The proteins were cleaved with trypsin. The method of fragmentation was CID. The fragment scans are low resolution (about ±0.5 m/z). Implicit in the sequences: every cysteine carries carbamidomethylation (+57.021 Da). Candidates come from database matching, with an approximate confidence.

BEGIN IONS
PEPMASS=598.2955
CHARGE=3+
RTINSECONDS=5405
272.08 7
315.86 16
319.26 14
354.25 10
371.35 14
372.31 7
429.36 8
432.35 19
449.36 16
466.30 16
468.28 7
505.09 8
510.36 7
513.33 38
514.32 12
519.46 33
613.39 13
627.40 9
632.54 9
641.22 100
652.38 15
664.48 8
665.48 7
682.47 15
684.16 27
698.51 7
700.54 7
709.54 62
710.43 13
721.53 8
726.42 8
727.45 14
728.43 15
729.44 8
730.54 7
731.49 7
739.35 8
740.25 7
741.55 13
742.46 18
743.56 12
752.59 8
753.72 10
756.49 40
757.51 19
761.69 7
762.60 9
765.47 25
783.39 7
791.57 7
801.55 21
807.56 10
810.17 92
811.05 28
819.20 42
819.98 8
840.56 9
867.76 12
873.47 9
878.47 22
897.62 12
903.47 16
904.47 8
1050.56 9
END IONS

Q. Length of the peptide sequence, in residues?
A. Peptide length = 14 residues.

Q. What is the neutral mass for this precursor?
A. From (m/z − 1.00728) × 3 we get 1791.865 Da.

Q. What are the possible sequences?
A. RLQDNEFMEALRDR
Conf.: 0.99

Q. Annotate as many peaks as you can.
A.
y2-H2O 272.08
y5^2+ 315.86
y3-NH3 429.36
y8-H2O^2+ 510.36
b4 513.33
b4 13C 514.32
y8^2+ 519.46
y5-NH3 613.39
b5 627.40
y10^2+ 641.22
y11^2+ 698.51
a6 728.43
b6-NH3 739.35
y6-NH3 742.46
b12^2+ 752.59
b6 756.49
b6 13C 757.51
y12^2+ 762.60
b13^2+ 810.17
y13^2+ 819.20
b7 903.47
b7 13C 904.47

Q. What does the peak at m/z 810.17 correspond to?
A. m/z 810.17 is assigned as b13^2+, that is, the first 13 residues (RLQDNEFMEALRD), charge 2+.